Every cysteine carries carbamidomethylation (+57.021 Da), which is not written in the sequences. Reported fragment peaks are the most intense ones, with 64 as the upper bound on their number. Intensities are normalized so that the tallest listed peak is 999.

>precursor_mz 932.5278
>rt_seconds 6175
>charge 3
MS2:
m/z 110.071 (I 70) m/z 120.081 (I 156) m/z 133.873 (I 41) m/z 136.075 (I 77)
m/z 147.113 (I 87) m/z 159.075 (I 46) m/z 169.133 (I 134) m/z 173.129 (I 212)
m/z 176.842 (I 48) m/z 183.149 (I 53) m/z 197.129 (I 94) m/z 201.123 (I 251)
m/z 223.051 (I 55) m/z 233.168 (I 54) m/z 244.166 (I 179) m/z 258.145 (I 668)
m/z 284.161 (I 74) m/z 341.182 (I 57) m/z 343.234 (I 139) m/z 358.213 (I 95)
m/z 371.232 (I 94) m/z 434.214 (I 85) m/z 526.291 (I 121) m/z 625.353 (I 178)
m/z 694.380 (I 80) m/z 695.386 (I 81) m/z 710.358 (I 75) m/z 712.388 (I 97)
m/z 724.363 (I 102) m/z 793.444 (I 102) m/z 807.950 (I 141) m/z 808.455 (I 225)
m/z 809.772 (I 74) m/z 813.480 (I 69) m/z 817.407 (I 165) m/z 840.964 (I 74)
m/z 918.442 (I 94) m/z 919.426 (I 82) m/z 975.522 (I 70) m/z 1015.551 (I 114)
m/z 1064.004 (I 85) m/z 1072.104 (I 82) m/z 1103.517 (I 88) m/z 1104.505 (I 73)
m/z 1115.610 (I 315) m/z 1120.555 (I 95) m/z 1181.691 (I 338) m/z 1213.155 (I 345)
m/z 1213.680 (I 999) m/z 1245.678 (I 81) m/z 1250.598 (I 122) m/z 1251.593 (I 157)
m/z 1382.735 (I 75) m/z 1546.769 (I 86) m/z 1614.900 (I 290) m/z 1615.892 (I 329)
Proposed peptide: SLGLPVSLEVSVPAHQPSLASALALNPK
Conf.: probable
Modified residues: none
Precursor mass error: +0.8 ppm
Explained intensity: 49%
Cleavages seen: 9 of 27
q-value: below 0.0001
Protein: WD domain, G-beta repeat-containing protein (TGME49_257560, S8F3Q5)
Species: Toxoplasma gondii
Measured neutral mass: 2794.562 Da
Stretches of unproven order: S1-L2, P5-V12, P13-Q16, P17-A20, S21-L25
What each peak is: 110.07 is Imm-H; 147.11 is y1; 173.13 is a2; 201.12 is b2; 244.17 is y2; 258.15 is b3; 284.16 is int PVS; 341.18 is y3-NH3; 343.23 is a4; 358.21 is y3; 371.23 is b4; 434.21 is int PAHQ; 526.29 is int PVSLE; 625.35 is int PVSLEV; 807.95 is b16++; 808.46 is b16++ isotope; 813.48 is y8; 1181.69 is b12; 1213.16 is y24++; 1614.90 is b16; 1615.89 is b16 isotope

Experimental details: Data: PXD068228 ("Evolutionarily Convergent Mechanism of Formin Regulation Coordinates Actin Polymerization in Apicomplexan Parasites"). The sample analysed here came from Toxoplasma gondii ME49. The study asks how formin 1 (FRM1) in Toxoplasma gondii is positioned at the parasite apex and regulated during the switch from intracellular replication to motility. Proteins bound to beads, likely co-purifying with FRM1, were identified by mass spectrometry; this revealed a complex with a protein methyltransferase. Protease for the digest: trypsin. Acquisition was done on Orbitrap Eclipse.